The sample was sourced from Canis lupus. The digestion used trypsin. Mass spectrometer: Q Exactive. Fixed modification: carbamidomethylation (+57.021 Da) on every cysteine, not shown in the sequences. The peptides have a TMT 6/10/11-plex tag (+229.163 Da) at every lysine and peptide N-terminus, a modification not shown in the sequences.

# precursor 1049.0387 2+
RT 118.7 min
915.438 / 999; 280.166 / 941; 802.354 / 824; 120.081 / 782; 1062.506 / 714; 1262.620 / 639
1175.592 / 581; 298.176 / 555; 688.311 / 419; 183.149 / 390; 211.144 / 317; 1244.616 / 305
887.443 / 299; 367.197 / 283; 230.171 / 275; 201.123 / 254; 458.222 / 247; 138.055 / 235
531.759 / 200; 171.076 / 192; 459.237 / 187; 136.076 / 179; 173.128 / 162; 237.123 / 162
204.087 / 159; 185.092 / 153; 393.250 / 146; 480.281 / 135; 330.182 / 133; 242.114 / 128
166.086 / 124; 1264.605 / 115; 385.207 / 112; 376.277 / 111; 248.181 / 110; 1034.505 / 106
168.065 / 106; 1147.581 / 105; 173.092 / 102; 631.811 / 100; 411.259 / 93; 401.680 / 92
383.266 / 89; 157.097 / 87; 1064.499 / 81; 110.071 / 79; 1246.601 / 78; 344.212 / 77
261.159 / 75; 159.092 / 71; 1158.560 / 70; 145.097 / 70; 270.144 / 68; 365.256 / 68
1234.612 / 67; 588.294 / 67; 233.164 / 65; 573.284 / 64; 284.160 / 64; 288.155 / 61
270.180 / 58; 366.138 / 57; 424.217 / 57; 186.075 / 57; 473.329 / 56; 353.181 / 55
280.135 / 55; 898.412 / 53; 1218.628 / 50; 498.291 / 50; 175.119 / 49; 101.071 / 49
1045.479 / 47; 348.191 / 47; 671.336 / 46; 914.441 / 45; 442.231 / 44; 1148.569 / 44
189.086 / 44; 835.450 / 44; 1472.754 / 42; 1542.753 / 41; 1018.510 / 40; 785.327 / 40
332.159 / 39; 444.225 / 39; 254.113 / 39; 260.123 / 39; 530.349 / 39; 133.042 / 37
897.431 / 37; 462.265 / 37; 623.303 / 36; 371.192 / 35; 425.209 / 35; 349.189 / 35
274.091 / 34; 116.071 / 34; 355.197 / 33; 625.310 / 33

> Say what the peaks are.
y1	166.086
y2	237.123
y4	425.209
y8	835.450
b1	344.212
b2	459.237
b3	573.284
b4	688.311
b5	802.354
b6	915.438
b7	1062.506
b8	1175.592
b9	1262.620
b11	1472.754
b5-17	785.327
b6-18	897.431
b6-17	898.412
b7-17	1045.479
b8-17	1158.560
b9-18	1244.616
b12-17	1542.753
a6	887.443
a7	1034.505
int(TA-28)	145.097
int(SP-28)	157.097
int(ST-18)	171.076
int(TA)	173.092
int(LS-28)	173.128
int(PL-28)	183.149
int(SP)	185.092
int(ST)	189.086
int(LS)	201.123
int(PL)	211.144
int(IF-28)	233.164
int(STA-18)	242.114
int(STA)	260.123
int(IF)	261.159
int(SIS-18)	270.144
int(LSP-18)	280.166
int(SIS)	288.155
int(LSP)	298.176
int(FLS-18)	330.182
int(FLS)	348.191
int(SPLS)	385.207
int(LSPL)	411.259
int(PLSIS)	498.291
imm(F)	120.081
intact tag	230.171

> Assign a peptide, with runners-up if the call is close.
{"NDNDNIFLSPLSISTAF": "99%"}